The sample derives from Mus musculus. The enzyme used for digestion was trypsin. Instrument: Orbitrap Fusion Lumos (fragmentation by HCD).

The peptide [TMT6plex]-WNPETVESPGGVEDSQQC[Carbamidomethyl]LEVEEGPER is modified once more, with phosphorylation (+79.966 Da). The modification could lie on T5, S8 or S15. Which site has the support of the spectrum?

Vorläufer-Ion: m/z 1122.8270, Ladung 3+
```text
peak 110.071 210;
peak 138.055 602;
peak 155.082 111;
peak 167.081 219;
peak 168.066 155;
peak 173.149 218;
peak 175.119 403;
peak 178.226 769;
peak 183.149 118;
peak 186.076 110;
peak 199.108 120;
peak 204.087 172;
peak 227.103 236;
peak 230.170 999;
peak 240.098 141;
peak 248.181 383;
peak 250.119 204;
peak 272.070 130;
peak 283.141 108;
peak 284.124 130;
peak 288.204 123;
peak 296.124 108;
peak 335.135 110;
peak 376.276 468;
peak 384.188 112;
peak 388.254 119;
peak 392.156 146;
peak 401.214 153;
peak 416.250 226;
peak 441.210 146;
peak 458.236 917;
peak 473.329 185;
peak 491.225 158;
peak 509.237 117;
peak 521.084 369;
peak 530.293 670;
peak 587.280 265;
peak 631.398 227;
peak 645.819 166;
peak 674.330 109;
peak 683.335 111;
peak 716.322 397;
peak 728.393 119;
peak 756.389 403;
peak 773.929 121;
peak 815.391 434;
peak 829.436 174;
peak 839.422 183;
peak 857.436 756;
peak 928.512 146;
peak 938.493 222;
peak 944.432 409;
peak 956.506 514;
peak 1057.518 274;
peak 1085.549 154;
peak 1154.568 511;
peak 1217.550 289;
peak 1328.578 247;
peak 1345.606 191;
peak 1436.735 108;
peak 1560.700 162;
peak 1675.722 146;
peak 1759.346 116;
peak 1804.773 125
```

Putting the modification on S8 matches b(5) at 857.436, b(6) at 956.506 and b(7) at 1085.549; putting it on T5 does not. The assignment to S8 agrees with y(13) at 1560.700, y(14) at 1675.722 and y(15) at 1804.773, while the assignment to S15 does not. The site is S8, and the peptide is written [TMT6plex]-WNPETVES[Phospho]PGGVEDSQQC[Carbamidomethyl]LEVEEGPER.

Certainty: high
Ion assignments: 230.17 (whole tag), 458.24 (y(4)), 857.44 (b(5)), 530.29 (b(2)), 956.51 (b(6)), 1154.57 (b(8)-H3PO4), 815.39 (y(7)), 944.43 (y(8)), 756.39 (b(4)), 175.12 (y(1)), 716.32 (y(6)), 1217.55 (y(10)), 1057.52 (y(9)), 587.28 (y(5)), 1328.58 (y(11)-NH3), 227.10 (int PE), 416.25 (b(1)), 938.49 (b(6)-H2O), 1345.61 (y(11)), 839.42 (b(5)-H2O), 829.44 (a(5)), 1560.70 (y(13)), 1085.55 (b(7)), 401.21 (y(3)), 441.21 (y(4)-NH3), 1675.72 (y(14)), 928.51 (a(6)), 284.12 (int EGP), 1804.77 (y(15)), 199.11 (int PE-CO), 728.39 (a(4)), 388.25 (a(1)), 384.19 (y(3)-NH3), 155.08 (int PG)